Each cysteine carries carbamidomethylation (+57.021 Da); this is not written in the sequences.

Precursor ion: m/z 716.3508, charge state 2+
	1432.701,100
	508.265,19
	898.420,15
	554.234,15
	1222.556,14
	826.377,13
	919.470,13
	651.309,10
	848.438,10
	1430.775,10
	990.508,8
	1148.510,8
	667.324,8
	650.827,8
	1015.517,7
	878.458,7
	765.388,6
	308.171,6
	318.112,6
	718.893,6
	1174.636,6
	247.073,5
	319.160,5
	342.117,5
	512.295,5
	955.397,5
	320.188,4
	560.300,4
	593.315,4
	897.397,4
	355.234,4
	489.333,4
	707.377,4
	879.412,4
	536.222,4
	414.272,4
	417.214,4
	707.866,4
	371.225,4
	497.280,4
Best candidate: MDAVHLDDGLFAK
Probability correct: 99%
Close rivals: -
Mods: none
Calculated mass: 1430.6864 Da
Error: +0.5 ppm
Matched intensity: 25%
Bonds covered: 6 of 12
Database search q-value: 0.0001
Species: Brucella abortus
Neutral mass: 1430.687 Da
Stretches of unproven order: D7-K13
Peaks accounted for:
ion	m/z
y9^2	508.265
b5	554.234
b6	667.324
y12^2	650.827
y9	1015.517
y8	878.458
y7	765.388
internal AVH	308.171
b3	318.112
b2	247.073
y11^2	593.315
b5-18	536.222
Likely also present: GVTLAAASTLDGDLK, 2+, precursor 716.39. Ions: b4 371.225, y8 848.438, y9 919.470, y10 990.508, y12 1174.636

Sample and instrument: organism=Brucella abortus. Sample details: material: cell lysate; extract: Strep-tag affinity pull-down of MpcA (MagStrep XT beads). Cleavage enzyme: trypsin. Acquisition was done on timsTOF Pro.